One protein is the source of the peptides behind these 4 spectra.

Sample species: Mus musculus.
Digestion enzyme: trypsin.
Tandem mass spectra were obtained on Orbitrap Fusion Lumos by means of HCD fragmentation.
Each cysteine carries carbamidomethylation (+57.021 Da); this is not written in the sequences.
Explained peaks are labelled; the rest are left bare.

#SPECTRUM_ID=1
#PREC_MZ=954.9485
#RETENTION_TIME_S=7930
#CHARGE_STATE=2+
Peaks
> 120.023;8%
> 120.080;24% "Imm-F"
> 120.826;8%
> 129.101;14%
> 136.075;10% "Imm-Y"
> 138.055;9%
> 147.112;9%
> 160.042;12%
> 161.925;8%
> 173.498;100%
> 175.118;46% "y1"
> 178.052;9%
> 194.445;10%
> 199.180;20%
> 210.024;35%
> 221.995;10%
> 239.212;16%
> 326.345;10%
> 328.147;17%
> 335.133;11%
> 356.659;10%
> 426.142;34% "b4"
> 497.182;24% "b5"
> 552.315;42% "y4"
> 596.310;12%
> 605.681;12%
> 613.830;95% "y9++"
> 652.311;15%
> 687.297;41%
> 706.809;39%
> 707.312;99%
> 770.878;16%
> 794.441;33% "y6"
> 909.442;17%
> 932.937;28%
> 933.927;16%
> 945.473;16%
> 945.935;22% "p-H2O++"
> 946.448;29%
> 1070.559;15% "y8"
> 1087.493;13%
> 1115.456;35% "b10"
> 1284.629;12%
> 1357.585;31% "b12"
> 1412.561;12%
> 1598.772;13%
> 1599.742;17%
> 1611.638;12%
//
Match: [Gln->pyro-Glu]-QPCGAADRFELELTYR
Certainty: 99%
Alternatives: none

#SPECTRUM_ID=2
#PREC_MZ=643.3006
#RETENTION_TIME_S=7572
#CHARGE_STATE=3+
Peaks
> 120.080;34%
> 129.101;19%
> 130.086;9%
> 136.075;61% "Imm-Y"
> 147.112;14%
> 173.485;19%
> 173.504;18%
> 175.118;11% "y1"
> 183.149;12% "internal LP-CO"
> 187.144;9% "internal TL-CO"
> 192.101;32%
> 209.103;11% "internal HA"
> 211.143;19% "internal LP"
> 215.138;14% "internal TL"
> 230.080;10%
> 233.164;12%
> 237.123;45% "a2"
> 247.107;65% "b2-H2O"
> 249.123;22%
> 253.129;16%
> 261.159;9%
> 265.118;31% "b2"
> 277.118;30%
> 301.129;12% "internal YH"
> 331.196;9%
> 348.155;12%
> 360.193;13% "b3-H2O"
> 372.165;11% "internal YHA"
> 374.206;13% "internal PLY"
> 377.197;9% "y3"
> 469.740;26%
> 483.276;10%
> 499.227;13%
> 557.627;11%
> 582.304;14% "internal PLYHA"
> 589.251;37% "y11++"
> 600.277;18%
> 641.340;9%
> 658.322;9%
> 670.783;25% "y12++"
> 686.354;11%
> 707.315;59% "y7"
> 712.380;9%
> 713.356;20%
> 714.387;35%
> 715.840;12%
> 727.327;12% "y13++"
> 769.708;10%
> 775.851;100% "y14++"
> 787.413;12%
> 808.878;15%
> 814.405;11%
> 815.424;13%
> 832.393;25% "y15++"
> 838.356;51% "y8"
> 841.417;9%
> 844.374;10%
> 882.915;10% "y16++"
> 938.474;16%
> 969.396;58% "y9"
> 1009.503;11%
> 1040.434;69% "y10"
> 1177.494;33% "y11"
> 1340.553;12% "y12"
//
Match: YTLPLYHAMMGGSEMAR
Certainty: 99%
Alternatives: none

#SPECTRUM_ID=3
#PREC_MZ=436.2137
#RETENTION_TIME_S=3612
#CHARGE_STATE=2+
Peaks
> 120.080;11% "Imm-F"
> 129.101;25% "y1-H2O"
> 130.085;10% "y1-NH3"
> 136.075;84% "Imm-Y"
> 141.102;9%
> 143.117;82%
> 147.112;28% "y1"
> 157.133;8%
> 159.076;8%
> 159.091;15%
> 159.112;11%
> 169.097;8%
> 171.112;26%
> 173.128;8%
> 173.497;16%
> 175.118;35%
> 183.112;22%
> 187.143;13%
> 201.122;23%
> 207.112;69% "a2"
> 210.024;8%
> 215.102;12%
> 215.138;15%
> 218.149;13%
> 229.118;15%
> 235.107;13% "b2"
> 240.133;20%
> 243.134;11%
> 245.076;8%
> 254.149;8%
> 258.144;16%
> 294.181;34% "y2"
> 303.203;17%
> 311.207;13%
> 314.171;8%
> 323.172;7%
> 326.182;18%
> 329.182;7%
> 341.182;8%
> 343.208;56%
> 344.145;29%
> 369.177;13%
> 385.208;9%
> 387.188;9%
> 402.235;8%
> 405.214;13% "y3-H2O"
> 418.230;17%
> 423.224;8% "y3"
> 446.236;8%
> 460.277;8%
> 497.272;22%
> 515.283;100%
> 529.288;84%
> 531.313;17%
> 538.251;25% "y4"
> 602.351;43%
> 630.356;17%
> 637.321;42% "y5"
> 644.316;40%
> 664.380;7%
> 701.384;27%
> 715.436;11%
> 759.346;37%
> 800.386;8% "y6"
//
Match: AYVDEFK
Certainty: 99%
Alternatives: none
Another precursor seems to contribute: LDDWPAR (2+, m/z 436.72): y1 175.118, b2 229.118, y3 343.208, b3 344.145, y4 529.288, y5 644.316, y6 759.346

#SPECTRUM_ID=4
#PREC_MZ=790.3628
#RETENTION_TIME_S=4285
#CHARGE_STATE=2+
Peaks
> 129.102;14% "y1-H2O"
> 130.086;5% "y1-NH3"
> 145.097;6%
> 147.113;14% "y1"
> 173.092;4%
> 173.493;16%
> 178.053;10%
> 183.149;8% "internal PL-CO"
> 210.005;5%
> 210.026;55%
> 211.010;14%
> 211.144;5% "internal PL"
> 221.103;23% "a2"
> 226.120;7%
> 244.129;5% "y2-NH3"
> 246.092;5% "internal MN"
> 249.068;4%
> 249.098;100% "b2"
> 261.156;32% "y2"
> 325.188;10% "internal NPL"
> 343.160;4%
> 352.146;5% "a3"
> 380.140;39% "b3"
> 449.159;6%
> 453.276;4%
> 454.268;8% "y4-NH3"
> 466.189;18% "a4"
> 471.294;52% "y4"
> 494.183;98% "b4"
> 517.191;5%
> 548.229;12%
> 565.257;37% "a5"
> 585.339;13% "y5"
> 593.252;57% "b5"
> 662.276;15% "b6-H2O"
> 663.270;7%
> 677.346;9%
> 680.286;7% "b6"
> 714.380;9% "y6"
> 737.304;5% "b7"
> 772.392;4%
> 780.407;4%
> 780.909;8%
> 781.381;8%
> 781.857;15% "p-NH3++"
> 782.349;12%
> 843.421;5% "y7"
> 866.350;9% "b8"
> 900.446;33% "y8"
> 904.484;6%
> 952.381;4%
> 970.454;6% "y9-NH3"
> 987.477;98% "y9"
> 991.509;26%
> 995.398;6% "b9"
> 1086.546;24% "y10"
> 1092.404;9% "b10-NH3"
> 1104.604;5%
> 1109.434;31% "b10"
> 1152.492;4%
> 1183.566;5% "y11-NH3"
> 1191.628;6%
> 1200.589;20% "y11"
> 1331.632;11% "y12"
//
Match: [Gln->pyro-Glu]-QHMNVSGEENPLNK
Certainty: 99%
Alternatives: none

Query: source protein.
Aminopeptidase B (Rnpep, Q8VCT3).

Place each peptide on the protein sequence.
QPCGAADRFELELTYR (128-143), QHMNVSGEENPLNK (381-394), AYVDEFK (440-446), YTLPLYHAMMGGSEMAR (603-619).

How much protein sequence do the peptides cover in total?
Covered: 54 of 650 residues = 8%.